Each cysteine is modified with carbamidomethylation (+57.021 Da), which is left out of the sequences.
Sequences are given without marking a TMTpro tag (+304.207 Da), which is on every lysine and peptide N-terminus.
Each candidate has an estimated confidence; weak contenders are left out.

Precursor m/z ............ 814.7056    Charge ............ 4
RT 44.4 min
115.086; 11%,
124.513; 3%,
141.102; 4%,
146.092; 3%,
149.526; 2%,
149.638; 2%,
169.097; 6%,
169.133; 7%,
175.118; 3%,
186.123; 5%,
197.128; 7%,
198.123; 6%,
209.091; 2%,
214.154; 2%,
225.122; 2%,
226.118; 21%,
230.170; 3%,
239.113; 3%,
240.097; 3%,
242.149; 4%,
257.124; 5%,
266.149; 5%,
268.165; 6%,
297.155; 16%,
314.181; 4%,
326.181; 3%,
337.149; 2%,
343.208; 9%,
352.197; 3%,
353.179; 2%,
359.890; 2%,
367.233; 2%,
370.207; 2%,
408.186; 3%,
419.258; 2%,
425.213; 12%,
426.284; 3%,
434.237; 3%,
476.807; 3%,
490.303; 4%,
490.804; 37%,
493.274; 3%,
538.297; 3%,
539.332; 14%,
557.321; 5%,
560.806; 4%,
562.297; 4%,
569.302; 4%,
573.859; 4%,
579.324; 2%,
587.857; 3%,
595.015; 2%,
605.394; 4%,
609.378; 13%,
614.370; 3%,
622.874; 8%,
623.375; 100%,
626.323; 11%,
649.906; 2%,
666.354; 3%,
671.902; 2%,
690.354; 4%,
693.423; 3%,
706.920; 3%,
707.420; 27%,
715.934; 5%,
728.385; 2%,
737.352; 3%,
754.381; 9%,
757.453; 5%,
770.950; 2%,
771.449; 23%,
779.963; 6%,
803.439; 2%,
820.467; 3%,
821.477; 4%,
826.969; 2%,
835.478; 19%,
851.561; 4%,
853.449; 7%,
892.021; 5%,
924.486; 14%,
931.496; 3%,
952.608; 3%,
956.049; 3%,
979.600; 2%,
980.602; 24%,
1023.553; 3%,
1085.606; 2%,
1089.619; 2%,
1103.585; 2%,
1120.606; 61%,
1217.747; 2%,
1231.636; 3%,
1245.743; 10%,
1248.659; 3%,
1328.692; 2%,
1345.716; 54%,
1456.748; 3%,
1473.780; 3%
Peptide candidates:
1) NKEPPAPAQQLQPQPVAVQGPEPAR: 0.99
Molecular formula: C132[13C]14H237N37[15N]4O42
Theoretical neutral mass: 3254.8021 Da
Cleavages seen: 22 of 24
Taxon: Homo sapiens
Stretches of unproven order: P21-E22, P23-A24
Interpreted peaks:
- 623.375: b6++
- 1120.606: y11
- 1345.716: y13
- 490.804: b3++
- 707.420: b8++
- 980.602: b3
- 771.449: b9++
- 226.118: int(QP)
- 835.478: b10++
- 297.155: int(PAQ)
- 539.332: b4++
- 924.486: y9
- 425.213: int(PAQQ)
- 626.323: y6
- 1245.743: b6
- 754.381: y7
- 343.208: y3
- 197.128: int(PV)
- 853.449: y8
- 169.133: int(PV-CO)
- 198.123: int(QP-CO)
- 268.165: int(PVA)
- 169.097: int(PA)
- 892.021: b11++
- 257.124: int(QQ)
- 266.149: int(PPA)
- 242.149: int(QL)
- 562.297: int(PPAPAQ)
- 141.102: int(PA-CO)
- 851.561: b2
- 560.806: y11++
- 569.302: y5
- 1023.553: y10
- 614.370: b6-H2O++
- 538.297: int(PAQQL)
- 426.284: b2++
- 175.118: y1
- 666.354: int(PAQQLQ)
- 1473.780: y14
- 434.237: int(PPAPA)
- 956.049: b12++
- 587.857: b5++
- 326.181: y3-NH3
- 1248.659: y12
- 952.608: a3
- 1456.748: y14-NH3
- 1231.636: y12-NH3
- 737.352: y7-NH3
- 493.274: int(PQPVA)
- 370.207: int(QQL)
- 728.385: y14-H2O++
- 1328.692: y13-NH3
- 214.154: int(QL-CO)
- 1217.747: a6
- 419.258: b1
- 367.233: int(PVAV)
- 826.969: b10-NH3++
- 1103.585: y11-NH3
- 671.902: b7++

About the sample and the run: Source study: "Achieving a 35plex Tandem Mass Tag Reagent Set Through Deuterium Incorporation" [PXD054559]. The biological material was derived from Homo sapiens. Sample conditions: material: cells. The proteins underwent trypsin digestion. MS2 fragmentation method: HCD.